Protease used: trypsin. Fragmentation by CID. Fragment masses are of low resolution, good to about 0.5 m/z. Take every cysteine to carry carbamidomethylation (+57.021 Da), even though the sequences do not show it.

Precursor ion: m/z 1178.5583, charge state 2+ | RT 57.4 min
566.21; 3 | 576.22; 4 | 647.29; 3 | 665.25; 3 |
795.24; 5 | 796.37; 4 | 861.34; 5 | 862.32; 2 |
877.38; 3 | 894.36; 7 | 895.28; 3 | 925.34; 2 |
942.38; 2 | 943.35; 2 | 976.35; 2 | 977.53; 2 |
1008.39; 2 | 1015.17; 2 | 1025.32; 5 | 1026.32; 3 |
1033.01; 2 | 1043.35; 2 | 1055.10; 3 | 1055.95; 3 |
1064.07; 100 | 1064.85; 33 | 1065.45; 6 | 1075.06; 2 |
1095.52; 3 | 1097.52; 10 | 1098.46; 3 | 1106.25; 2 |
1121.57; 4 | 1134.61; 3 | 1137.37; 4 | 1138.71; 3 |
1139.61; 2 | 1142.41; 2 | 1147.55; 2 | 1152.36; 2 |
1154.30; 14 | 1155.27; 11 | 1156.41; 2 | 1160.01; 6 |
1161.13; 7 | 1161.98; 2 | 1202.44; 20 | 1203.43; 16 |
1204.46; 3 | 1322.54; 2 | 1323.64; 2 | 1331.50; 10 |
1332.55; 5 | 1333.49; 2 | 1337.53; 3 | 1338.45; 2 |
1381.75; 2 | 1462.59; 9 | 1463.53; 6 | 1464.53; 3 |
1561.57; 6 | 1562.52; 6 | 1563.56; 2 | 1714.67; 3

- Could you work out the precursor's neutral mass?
  By the relation M = (m/z − 1.00728) × 2, M is 2355.102 Da.

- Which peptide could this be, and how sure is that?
  - NDPPSGNIVMEPEDTLAGGSISR (prob. 99%)

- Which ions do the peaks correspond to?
  576.22 y6
647.29 y7
861.34 y9
976.35 y10
1202.44 y12
1331.50 y13
1462.59 y14
1561.57 y15
1064.07 y21++
1121.57 y22++
795.24 b8
894.36 b9
1025.32 b10
1154.30 b11
665.25 b7-NH3
877.38 b9-NH3
1008.39 b10-NH3
1137.37 b11-NH3
862.32 y9 M+1
895.28 b9 M+1
1026.32 b10 M+1
1155.27 b11 M+1
1203.43 y12 M+1
1332.55 y13 M+1
1463.53 y14 M+1
1562.52 y15 M+1

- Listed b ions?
  b8, b9, b10 and b11.

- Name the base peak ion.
  m/z 1064.07 represents y21++, namely the last 21 residues (PPSGNIVMEPEDTLAGGSISR), charge 2+.

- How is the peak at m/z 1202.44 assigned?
  The ion at m/z 1202.44 is y12, corresponding to the last 12 residues (PEDTLAGGSISR), charge 1+.